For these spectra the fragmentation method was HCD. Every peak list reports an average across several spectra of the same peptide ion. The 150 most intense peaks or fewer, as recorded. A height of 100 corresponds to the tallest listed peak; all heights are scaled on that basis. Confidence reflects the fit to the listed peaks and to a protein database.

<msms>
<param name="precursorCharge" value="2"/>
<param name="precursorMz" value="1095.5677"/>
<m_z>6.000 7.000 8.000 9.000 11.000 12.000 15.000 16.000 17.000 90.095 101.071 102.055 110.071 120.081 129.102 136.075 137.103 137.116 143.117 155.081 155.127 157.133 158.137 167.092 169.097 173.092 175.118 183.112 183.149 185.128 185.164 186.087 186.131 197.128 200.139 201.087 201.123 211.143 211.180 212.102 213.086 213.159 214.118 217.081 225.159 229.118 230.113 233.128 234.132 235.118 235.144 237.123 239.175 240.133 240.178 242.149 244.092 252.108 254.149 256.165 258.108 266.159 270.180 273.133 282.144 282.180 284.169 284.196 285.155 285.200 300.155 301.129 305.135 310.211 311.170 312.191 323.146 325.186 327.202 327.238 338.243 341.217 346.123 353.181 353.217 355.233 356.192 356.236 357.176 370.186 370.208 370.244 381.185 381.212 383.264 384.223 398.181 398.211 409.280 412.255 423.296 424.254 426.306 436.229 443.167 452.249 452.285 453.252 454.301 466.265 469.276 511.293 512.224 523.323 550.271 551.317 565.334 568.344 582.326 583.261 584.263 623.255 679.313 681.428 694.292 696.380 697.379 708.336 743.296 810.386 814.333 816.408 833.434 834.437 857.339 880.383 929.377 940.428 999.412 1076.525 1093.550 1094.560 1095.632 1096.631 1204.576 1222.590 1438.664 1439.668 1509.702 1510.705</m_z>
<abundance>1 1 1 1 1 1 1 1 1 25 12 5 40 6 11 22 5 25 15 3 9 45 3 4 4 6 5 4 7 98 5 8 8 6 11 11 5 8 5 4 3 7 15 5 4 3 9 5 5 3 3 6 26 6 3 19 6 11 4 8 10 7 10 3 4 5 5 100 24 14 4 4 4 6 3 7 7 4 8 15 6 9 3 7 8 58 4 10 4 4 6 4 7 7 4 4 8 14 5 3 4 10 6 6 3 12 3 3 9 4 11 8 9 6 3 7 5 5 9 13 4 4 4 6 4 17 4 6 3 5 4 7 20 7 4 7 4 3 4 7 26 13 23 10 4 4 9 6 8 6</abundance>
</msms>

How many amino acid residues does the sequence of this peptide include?
A total of 20 residues.

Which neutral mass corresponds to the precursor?
Taking the proton mass 1.00728 off the m/z and then multiplying by 2 gives 2189.121 Da.

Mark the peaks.
155.127 = y1 +K[Label:13C(6)15N(2)], 284.169 = y2 +E, 398.211 = y3 +N, 511.293 = y4 +L, 582.326 = y5 +A, 696.380 = y6 +N, 833.434 = y7 +H, 1093.550 = y9 +PY, 1222.590 = y10 +E, 1438.664 = y12 +SE, 1509.702 = y13 +A, 185.128 = b2 +AL, 284.196 = b3 +V, 355.233 = b4 +A, 454.301 = b5 +V, 568.344 = b6 +N, 681.428 = b7 +L, 137.116 = y1-H2O, 266.159 = y2-H2O, 381.185 = y3-NH3, 816.408 = y7-NH3, 1076.525 = y9-NH3, 1204.576 = y10-H2O, 551.317 = b6-NH3, 157.133 = a2, 327.238 = a4, 426.306 = a5, 185.164 = int. LV-CO, 186.087 = int. NA, 213.159 = int. LV, 214.118 = int. VN, 217.081 = int. SE, 244.092 = int. NE, 252.108 = int. HN, 270.180 = int. VAV, 273.133 = int. YH-CO, 285.155 = int. AVN, 301.129 = int. YH, 323.146 = int. HNA, 327.202 = int. VNL, 346.123 = int. SEE, 357.176 = int. LNE, 383.264 = int. LVAV, 384.223 = int. VAVN, 398.181 = int. PYH, 436.229 = int. HNAL, 512.224 = int. PYHN, 583.261 = int. PYHNA, 102.055 = immonium E, 110.071 = immonium H, 136.075 = immonium Y, 158.137 = a2 13C, 186.131 = b2 13C, 285.200 = b3 13C, 356.236 = b4 13C, 584.263 = int. PYHNA 13C, 697.379 = y6 13C, 834.437 = y7 13C, 1094.560 = y9 13C, 1439.668 = y12 13C, 1510.705 = y13 13C

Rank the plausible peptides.
ALVAVNLASEEPYHNALNEK[Label:13C(6)15N(2)]
How sure: 0.99

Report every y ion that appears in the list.
y1, y2, y3, y4, y5, y6, y7, y9, y10, y12 and y13.

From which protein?
Universal stress protein E (uspE, P0AAC0), residues 156 to 175.